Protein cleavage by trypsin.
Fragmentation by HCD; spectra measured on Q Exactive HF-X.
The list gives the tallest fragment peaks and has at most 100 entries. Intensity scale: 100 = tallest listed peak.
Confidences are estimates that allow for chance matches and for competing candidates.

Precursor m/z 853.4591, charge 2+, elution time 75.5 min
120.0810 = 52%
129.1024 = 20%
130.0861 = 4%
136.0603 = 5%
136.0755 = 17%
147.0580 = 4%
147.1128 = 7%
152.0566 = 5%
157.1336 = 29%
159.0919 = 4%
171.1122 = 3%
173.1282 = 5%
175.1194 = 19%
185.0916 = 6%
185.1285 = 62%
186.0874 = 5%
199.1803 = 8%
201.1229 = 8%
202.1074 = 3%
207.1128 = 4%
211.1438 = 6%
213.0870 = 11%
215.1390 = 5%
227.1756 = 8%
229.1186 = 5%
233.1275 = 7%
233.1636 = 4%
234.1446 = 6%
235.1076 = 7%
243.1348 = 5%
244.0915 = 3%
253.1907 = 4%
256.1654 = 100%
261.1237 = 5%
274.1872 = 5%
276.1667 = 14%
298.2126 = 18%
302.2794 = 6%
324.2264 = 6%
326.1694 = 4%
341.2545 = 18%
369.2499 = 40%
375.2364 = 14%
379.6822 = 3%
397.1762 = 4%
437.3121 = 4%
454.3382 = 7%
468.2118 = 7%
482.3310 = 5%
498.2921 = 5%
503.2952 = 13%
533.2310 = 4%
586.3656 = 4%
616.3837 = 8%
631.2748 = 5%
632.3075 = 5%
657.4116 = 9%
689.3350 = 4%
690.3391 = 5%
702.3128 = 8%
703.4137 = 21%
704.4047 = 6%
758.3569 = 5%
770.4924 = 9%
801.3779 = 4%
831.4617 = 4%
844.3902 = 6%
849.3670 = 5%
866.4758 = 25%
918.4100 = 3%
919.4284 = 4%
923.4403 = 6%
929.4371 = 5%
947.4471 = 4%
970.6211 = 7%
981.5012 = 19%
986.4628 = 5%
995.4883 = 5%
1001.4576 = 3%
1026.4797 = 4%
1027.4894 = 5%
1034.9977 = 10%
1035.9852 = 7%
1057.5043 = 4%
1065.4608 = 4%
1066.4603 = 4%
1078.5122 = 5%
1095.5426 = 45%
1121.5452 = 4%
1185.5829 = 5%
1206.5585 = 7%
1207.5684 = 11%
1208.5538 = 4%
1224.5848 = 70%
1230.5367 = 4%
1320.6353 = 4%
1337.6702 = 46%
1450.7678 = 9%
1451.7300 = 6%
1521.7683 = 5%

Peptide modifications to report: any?
Modifications to report: none.

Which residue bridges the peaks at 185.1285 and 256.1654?
Between the peaks lies a gap of 71.0369, matching alanine (A), for which the residue mass is 71.0371.

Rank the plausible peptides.
ALALLENDYSLQVTR
Confidence: 0.99

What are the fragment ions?
- 136.0755: imm. Y
- 157.1336: a2
- 173.1282: int SL-CO
- 175.1194: y1
- 185.1285: b2
- 199.1803: int LL-CO
- 201.1229: int SL
- 215.1390: int LE-CO
- 227.1756: int LL
- 243.1348: int LE
- 244.0915: int EN
- 256.1654: b3
- 276.1667: y2
- 298.2126: int LAL
- 341.2545: a4
- 369.2499: b4
- 375.2364: y3
- 454.3382: a5
- 482.3310: b5
- 503.2952: y4
- 616.3837: y5
- 703.4137: y6
- 866.4758: y7
- 981.5012: y8
- 1078.5122: y9-NH3
- 1095.5426: y9
- 1207.5684: y10-NH3
- 1224.5848: y10
- 1320.6353: y11-NH3
- 1337.6702: y11
- 1450.7678: y12

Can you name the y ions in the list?
y1, y2, y3, y4, y5, y6, y7, y8, y9, y10, y11 and y12.